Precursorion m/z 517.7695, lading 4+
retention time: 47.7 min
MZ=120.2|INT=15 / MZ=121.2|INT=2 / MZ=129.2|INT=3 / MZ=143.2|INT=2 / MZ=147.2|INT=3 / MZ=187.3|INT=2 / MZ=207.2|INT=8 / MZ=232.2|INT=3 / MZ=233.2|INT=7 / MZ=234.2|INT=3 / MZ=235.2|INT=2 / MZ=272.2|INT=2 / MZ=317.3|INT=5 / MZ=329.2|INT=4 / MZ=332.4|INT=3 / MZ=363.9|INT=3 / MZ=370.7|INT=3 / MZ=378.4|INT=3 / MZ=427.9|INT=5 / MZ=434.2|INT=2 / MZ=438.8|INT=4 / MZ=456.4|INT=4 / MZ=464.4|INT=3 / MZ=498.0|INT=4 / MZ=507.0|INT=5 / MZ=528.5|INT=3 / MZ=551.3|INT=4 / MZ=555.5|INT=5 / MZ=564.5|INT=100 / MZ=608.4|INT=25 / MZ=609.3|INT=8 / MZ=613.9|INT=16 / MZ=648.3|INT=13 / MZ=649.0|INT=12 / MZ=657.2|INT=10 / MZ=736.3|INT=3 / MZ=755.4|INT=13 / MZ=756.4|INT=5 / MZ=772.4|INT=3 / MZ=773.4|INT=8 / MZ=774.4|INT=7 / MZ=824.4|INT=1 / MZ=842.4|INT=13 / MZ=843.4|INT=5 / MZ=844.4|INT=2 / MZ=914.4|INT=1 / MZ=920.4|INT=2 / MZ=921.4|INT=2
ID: GRN[Deamidated]RGLAQGTDVSFGSFGLK
Est. probability: 0.80
Could also be: GRNRGLAQ[Deamidated]GTDVSFGSFGLK (prob. 0.05)
Positional isomers that this scan does not fully resolve.
Measured neutral mass: 2067.049 Da
Annotation (first sequence): y1 = 147.2 | y3 = 317.3 | y4 = 464.4 | y5 = 551.3 | y6 = 608.4 | y7 = 755.4 | y7^2 = 378.4 | y8 = 842.4 | b3 = 329.2 | b7^2 = 363.9 | b8^2 = 427.9 | b9^2 = 456.4 | b11^2 = 564.5 | b12^2 = 613.9 | b13^2 = 657.2 | y1-18 = 129.2 | b13-18^2 = 648.3 | imm(F) = 120.2 | y6 M+1 = 609.3 | y7 M+1 = 756.4 | y8 M+1 = 843.4

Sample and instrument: Cleavage enzyme: trypsin. Mass spectrometer: Orbitrap Fusion. Fragmentation method: HCD. Fragment masses are of low resolution, good to about 0.5 m/z.